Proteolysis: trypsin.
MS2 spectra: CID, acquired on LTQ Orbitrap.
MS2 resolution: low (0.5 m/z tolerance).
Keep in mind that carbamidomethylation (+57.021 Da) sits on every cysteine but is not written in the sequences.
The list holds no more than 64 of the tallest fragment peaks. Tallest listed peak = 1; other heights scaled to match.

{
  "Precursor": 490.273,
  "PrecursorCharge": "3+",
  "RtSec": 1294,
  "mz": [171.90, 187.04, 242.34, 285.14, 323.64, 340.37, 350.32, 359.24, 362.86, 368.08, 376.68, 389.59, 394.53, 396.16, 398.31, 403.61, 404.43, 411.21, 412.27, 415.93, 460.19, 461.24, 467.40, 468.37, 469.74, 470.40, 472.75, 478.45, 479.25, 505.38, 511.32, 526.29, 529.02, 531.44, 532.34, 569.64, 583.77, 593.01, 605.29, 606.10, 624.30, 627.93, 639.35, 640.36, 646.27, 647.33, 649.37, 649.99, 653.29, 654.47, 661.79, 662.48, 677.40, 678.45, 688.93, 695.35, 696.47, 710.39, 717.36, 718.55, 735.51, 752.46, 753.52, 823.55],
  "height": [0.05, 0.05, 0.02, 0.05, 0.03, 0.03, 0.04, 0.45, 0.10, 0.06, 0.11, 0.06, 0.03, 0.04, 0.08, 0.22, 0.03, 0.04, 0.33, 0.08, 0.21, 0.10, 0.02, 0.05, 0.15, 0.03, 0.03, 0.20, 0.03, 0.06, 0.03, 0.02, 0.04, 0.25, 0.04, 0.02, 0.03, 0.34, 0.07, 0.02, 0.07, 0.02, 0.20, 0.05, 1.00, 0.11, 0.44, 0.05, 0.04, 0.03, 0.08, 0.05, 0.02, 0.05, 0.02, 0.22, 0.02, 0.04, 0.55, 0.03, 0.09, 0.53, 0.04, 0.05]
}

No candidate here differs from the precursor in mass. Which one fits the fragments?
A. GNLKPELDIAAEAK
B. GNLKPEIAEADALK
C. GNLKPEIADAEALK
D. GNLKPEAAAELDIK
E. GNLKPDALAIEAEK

C, which is GNLKPEIADAEALK.

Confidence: confident, 99%
Fragment assignments: y4 (460.19), y5 (531.44), y6 (646.27), y7 (717.36), y7 2+ (359.24), y11 2+ (593.01), y12 2+ (649.37), b3 (285.14), b6 (639.35), b7 (752.46), b7 2+ (376.68), b8 (823.55), b8 2+ (412.27), b9 2+ (469.74), b10 2+ (505.38), b12 2+ (605.29), y5 iso1 (532.34), y6 iso1 (647.33), y7 iso1 (718.55), b7 iso1 (753.52)